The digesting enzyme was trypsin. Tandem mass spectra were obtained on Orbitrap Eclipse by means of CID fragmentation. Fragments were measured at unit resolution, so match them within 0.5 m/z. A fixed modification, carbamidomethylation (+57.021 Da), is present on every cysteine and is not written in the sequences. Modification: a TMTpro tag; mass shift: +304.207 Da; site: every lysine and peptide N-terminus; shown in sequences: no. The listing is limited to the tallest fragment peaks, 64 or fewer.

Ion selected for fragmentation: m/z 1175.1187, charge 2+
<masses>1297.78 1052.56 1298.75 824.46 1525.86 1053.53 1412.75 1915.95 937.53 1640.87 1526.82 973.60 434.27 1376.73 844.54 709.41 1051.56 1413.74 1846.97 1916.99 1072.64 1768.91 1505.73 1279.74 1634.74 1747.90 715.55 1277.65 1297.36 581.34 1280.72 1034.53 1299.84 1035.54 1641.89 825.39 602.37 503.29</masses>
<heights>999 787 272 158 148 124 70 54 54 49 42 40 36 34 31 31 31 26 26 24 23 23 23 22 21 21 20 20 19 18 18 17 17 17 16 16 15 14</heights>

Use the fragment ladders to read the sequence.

The precursor ion at m/z 1175.1187 carries charge 2+, so its neutral mass is 2348.223 Da.

Start at 19.018 (water plus a proton) and follow the y series from the C-terminus:
y 503.29: +484.27 = residues not identified by this step
y 602.37: +99.08 = V
y 715.55: +113.18 = L/I
y 844.54: +128.99 = E
y 973.60: +129.06 = E
y 1072.64: +99.04 = V
y 1297.78: +225.14 = tentatively P + Q, order unknown
y 1412.75: +114.97 = D
y 1525.86: +113.11 = L/I
y 1640.87: +115.01 = D
y 1768.91: +128.04 = Q
Interval from the last y ion to the full peptide (MH+): 580.32 = tentatively E + F, or E + M(+15.99), or L/I + Y, after taking off the terminal +304.21, order unknown

b ions: N-terminus first, starting mass one proton (1.007):
b1 434.27: +433.26 = E with the terminal +304.21
b2 581.34: +147.07 = F
b3 709.41: +128.07 = Q
b4 824.46: +115.05 = D
b5 937.53: +113.07 = L/I
b6 1052.56: +115.03 = D
b8 1277.65: +225.09 = tentatively P + Q, order unknown
b9 1376.73: +99.08 = V
b10 1505.73: +129.00 = E
b11 1634.74: +129.01 = E
b12 1747.90: +113.16 = L/I
b13 1846.97: +99.07 = V
From: last b ion; to: whole peptide (MH+ - H2O); difference: 484.25 = residues not identified by this step

Sequence with mass gaps: EFQDLD[gap 225.09]VEELV[gap 484.27]. Leu and Ile weigh the same, so both are written L.

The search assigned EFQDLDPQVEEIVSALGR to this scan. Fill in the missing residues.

Gap 225.09 -> PQ (225.111)
Gap 484.27 -> SALGR (484.276)
Total: 2348.218 Da calculated, 2348.223 Da from the precursor.

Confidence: firm, 99%
Explained peaks: 503.29 y5, 602.37 y6, 715.55 y7, 844.54 y8, 973.60 y9, 1072.64 y10, 1297.78 y12, 1412.75 y13, 1525.86 y14, 1640.87 y15, 1768.91 y16, 434.27 b1, 581.34 b2, 709.41 b3, 824.46 b4, 937.53 b5, 1052.56 b6, 1277.65 b8, 1376.73 b9, 1505.73 b10, 1634.74 b11, 1747.90 b12, 1846.97 b13, 1279.74 y12-H2O, 1034.53 b6-H2O, 825.39 b4 isotope, 1053.53 b6 isotope, 1298.75 y12 isotope, 1413.74 y13 isotope, 1526.82 y14 isotope, 1641.89 y15 isotope